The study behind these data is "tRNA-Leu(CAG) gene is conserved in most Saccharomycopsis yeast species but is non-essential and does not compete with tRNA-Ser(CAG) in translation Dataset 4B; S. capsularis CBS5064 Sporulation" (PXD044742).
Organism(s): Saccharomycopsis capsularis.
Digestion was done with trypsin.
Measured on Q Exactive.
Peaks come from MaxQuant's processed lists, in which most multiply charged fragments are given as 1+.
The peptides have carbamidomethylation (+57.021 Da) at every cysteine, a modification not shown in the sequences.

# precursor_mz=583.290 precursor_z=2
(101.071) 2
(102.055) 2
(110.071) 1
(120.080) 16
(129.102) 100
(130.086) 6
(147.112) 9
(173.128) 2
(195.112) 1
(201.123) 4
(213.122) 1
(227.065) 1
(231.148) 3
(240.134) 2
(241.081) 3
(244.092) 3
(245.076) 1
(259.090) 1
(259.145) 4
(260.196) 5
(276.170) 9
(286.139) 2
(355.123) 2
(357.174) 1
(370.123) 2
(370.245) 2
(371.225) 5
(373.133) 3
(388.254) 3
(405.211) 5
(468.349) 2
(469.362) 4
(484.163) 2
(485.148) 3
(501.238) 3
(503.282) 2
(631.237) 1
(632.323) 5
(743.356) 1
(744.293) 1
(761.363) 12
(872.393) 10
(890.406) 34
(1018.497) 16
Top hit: FKEEEDQLK
Confidence: almost certain, 99%
PTMs: none
Elemental formula: C51H80N12O19
Backbone bonds with an ion: 8 of 8
Termini: one end was not made by the enzyme
Peak annotations:
(101.071) 2 [imm. Q]
(102.055) 2 [imm. E]
(110.071) 1 [unknown]
(120.080) 16 [imm. F]
(129.102) 100 [y1-H2O]
(130.086) 6 [y1-NH3]
(147.112) 9 [y1]
(173.128) 2 [unknown]
(195.112) 1 [unknown]
(201.123) 4 [unknown]
(213.122) 1 [unknown]
(227.065) 1 [int ED-H2O]
(231.148) 3 [unknown]
(240.134) 2 [unknown]
(241.081) 3 [int EE-H2O]
(244.092) 3 [int DQ]
(245.076) 1 [int ED]
(259.090) 1 [int EE]
(259.145) 4 [b2-NH3]
(260.196) 5 [y2]
(276.170) 9 [b2]
(286.139) 2 [unknown]
(355.123) 2 [int EDQ-H2O]
(357.174) 1 [int DQL]
(370.123) 2 [unknown]
(370.245) 2 [y3-H2O]
(371.225) 5 [y3-NH3]
(373.133) 3 [int EDQ]
(388.254) 3 [y3]
(405.211) 5 [b3]
(468.349) 2 [unknown]
(469.362) 4 [unknown]
(484.163) 2 [unknown]
(485.148) 3 [unknown]
(501.238) 3 [unknown]
(503.282) 2 [y4]
(631.237) 1 [unknown]
(632.323) 5 [y5]
(743.356) 1 [y6-H2O]
(744.293) 1 [unknown]
(761.363) 12 [y6]
(872.393) 10 [y7-H2O]
(890.406) 34 [y7]
(1018.497) 16 [y8]